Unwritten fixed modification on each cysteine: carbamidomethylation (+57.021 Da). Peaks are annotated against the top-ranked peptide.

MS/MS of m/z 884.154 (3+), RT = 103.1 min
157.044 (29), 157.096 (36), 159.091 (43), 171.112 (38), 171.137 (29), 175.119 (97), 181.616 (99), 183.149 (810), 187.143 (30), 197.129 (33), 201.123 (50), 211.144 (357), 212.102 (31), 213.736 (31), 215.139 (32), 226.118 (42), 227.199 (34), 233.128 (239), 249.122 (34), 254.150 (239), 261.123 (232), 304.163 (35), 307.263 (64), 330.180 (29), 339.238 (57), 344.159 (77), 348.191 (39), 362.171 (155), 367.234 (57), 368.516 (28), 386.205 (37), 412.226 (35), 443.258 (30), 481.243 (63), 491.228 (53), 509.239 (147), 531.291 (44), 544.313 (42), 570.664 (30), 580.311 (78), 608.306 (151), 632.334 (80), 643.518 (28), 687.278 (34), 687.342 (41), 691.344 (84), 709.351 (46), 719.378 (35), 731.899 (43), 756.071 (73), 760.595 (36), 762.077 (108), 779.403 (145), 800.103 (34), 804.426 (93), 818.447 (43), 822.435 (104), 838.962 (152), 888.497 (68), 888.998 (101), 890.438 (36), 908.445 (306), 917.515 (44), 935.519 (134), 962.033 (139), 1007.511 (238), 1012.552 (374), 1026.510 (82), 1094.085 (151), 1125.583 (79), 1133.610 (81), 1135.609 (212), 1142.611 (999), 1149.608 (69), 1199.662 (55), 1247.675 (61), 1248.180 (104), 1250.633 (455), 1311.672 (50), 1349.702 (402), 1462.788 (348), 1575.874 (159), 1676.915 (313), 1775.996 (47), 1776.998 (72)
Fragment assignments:
157.096  b2
175.119  y1
183.149  int PL-28
187.143  int TL-28
197.129  int VP
201.123  int VT
211.144  int PL
215.139  int TL
233.128  int PY-28
249.122  int TF
254.150  b3
261.123  int PY
304.163  y2
330.180  int TFV-18
339.238  a4
344.159  int PYT-18
348.191  int TFV
362.171  int PYT
367.234  b4
509.239  int PYTF
531.291  y4
608.306  int PYTFV
632.334  y5
709.351  int PYTFVT
719.378  int PLPYTF
731.899  y12^2
779.403  y6
838.962  y14^2
888.497  y15^2
888.998  y15^2+i
890.438  y7-18
908.445  y7
962.033  y16^2
1007.511  y8
1012.552  y17^2
1094.085  y18^2
1133.610  y19-18^2
1135.609  y9
1142.611  y19^2
1247.675  y21^2
1248.180  y21^2+i
1250.633  y10
1349.702  y11
1462.788  y12
1575.874  y13
1676.915  y14
1775.996  y15
1776.998  y15+i
Sequences that fit:
1. GVPLPYTFVTLLVDKVEFTNLER 99%
Mods: none; Theoretical neutral mass: 2649.4418 Da; Share of listed intensity explained: 80%; Organism: Drosophila melanogaster; Measured neutral mass: 2649.440 Da

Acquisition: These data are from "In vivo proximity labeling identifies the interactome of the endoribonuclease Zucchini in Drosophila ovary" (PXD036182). Material from Drosophila melanogaster was analysed. Digested with trypsin. Instrument and fragmentation method: Orbitrap Eclipse, HCD.